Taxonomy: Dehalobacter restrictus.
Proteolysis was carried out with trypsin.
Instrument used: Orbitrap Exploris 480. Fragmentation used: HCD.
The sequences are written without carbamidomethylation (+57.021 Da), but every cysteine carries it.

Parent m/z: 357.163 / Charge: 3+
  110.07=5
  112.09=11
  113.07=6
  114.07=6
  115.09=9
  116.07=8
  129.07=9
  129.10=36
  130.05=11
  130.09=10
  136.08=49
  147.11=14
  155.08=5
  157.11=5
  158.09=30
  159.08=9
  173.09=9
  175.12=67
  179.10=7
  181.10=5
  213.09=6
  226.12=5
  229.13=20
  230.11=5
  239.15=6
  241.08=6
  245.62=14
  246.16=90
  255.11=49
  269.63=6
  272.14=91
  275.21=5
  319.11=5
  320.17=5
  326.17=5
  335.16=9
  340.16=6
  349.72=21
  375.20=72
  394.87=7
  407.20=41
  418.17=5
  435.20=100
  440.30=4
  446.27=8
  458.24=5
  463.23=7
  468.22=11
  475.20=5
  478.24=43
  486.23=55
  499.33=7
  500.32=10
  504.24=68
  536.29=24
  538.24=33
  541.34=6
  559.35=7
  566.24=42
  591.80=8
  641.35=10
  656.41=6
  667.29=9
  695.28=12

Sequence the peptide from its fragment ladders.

With m/z 357.163 and charge 3+, the precursor has a neutral mass of 1068.467 Da.

Start at 19.018 (water plus a proton) and follow the y series from the C-terminus:
y1 175.12: +156.10 = R
y2 246.16: +71.04 = A
y3 375.20: +129.04 = E
y4 504.24: +129.04 = E
Remainder from the last y ion to MH+: 565.23 = a gap that this step does not resolve

b series, N-terminal end first, starting from the mass of a proton (1.007):
b2 272.14: +271.13 = tentatively D + R, order unknown
b3 435.20: +163.06 = Y
b4 566.24: +131.04 = M
b5 695.28: +129.04 = E
From the last b ion to the whole peptide (MH+ - H2O): 356.18 = a gap that this step does not resolve

Partial sequence: {271.13}YMEEAR.

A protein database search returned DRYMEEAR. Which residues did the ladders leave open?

DR accounts for the 271.13 gap (calc. 271.128).
Calculated mass 1068.466 Da; observed 1068.467 Da.

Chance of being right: 99%
Peak identities: 175.12: y1; 246.16: y2; 375.20: y3; 504.24: y4; 272.14: b2; 435.20: b3; 566.24: b4; 695.28: b5; 157.11: y1-H2O; 158.09: y1-NH3; 229.13: y2-NH3; 179.10: y3-H2O^2+; 486.23: y4-H2O; 255.11: b2-NH3; 418.17: b3-NH3; 407.20: a3; 538.24: a4; 667.29: a5; 320.17: RY internal; 112.09: immonium R-NH3; 136.08: immonium Y